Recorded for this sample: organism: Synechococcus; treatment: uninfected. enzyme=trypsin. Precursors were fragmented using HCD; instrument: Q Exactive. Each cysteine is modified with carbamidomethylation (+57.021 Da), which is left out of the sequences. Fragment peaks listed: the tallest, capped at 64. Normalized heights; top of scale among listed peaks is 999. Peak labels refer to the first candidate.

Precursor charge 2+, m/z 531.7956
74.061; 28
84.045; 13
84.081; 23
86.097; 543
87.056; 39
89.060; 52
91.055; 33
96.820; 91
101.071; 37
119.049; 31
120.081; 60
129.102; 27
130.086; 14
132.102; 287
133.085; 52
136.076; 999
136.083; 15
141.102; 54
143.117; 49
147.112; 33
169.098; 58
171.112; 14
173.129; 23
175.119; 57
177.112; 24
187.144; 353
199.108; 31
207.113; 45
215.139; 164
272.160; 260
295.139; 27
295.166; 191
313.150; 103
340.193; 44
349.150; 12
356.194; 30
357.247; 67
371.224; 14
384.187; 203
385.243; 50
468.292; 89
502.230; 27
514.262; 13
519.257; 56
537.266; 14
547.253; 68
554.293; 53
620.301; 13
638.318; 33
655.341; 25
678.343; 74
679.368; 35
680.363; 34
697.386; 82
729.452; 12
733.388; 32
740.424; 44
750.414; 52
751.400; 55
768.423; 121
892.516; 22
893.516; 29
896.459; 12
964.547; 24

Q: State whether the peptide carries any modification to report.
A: No reportable modification.

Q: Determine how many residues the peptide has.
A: Its length is 10 residues.

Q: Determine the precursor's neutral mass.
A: Using (m/z − 1.00728) × 2, the mass is 1061.577 Da.

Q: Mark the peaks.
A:
136.076 Y immonium
86.097 L/I immonium
187.144 a2
132.102 y1
272.160 b3
384.187 int(PTNA)
295.166 y2
215.139 b2
768.423 b8
313.150 int(PTN)
697.386 b7
678.343 y6
547.253 int(PTNAY)
357.247 a4
751.400 b8-NH3
750.414 b8-H2O
385.243 b4
143.117 int(LG-CO)
740.424 a8
87.056 N immonium
680.363 b7-NH3
199.108 int(PT)
74.061 a1
295.139 int(PTN-H2O)
171.112 int(LG)
349.150 int(NAY)

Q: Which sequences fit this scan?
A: TLGLPTNAYI
Reliability: almost certain, 99%

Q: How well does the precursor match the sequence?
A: The mass error is +0.9 ppm, as the calculated m/z is 531.7951.

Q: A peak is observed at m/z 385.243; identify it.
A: Ion: b4. m/z: 385.243. Corresponds to the first 4 residues (TLGL), charge 1+.

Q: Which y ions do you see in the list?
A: y1, y2 and y6.